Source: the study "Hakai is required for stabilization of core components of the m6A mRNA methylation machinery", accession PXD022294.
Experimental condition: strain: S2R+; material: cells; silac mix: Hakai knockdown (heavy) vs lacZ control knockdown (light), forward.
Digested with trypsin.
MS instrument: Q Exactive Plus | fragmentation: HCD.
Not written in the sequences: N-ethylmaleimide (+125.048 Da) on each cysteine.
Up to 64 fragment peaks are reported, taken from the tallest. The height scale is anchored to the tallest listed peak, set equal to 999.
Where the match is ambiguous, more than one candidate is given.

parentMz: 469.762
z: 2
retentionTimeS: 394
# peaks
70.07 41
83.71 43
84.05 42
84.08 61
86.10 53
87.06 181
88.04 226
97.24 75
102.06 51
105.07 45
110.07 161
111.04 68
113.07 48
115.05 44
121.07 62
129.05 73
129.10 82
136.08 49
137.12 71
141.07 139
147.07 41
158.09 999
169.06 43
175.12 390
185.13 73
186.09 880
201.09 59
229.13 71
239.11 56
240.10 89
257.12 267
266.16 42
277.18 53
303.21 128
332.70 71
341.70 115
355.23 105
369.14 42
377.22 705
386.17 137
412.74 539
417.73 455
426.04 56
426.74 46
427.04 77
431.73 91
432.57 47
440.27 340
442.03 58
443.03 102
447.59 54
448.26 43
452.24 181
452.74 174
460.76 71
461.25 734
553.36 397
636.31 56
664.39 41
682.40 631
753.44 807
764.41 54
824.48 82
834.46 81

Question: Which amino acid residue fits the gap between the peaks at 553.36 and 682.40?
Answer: With a residue mass of 129.04, glutamate (E) matches the gap of 129.04.

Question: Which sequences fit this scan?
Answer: NAAELHKR (prob. 99%)

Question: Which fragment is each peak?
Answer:
84.05 E-18 immonium
84.08 K-17 immonium
86.10 L/I immonium
87.06 a1
102.06 E immonium
110.07 H immonium
158.09 a2
169.06 b2-17
175.12 y1
186.09 b2
201.09 AE internal
229.13 a3
239.11 b3-18
240.10 b3-17
257.12 b3
266.16 HK internal
277.18 y4(2+)
303.21 y2
332.70 y5-18(2+)
341.70 y5(2+)
369.14 b4-17
377.22 y6(2+)
386.17 b4
412.74 y7(2+)
440.27 y3
460.76 precursor-18(2+)
461.25 precursor-17(2+)
553.36 y4
636.31 b6
664.39 y5-18
682.40 y5
753.44 y6
764.41 b7
824.48 y7

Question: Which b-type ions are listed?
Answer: b2, b3, b4, b6 and b7.